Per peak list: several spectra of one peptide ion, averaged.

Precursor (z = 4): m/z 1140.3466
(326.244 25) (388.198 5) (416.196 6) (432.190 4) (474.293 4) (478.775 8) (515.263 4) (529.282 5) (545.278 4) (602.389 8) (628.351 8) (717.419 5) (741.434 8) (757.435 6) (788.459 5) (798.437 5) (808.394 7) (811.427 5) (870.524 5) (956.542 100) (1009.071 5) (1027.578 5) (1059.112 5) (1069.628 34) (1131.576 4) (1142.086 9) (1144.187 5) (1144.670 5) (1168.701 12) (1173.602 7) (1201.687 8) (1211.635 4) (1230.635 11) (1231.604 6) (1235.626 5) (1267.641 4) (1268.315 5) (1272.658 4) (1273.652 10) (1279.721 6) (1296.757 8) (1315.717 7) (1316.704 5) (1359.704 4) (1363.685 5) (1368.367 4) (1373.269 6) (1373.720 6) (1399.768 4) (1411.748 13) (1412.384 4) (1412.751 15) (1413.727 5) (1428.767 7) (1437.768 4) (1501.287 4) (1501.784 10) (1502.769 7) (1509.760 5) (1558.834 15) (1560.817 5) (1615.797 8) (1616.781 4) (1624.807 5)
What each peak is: 956.542: y9; 1069.628: y10; 326.244: b3; 1558.834: y14; 1168.701: y11; 1230.635: y22++; 1501.784: y27++ isotope; 741.434: b8; 478.775: y9++; 602.389: y5; 1296.757: y12; 628.351: b7; 1315.717: y24++; 1279.721: y12-NH3; 1235.626: y34+++; 717.419: y6; 788.459: y7; 1501.287: y27++; 474.293: y4
Candidate: LLVMGGGIIGLEM(ox)GTVYHALGSQIDVVEMFDQVIPAADKDIVK (65%); LLVM(ox)GGGIIGLEMGTVYHALGSQIDVVEMFDQVIPAADKDIVK (20%); something unlisted (15%)
The fragments leave the site open.
Protein match: Dihydrolipoyl dehydrogenase (lpdA, P0A9P0)
Organism: Escherichia coli

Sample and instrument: The specimen is from Escherichia coli. Fragmentation = HCD.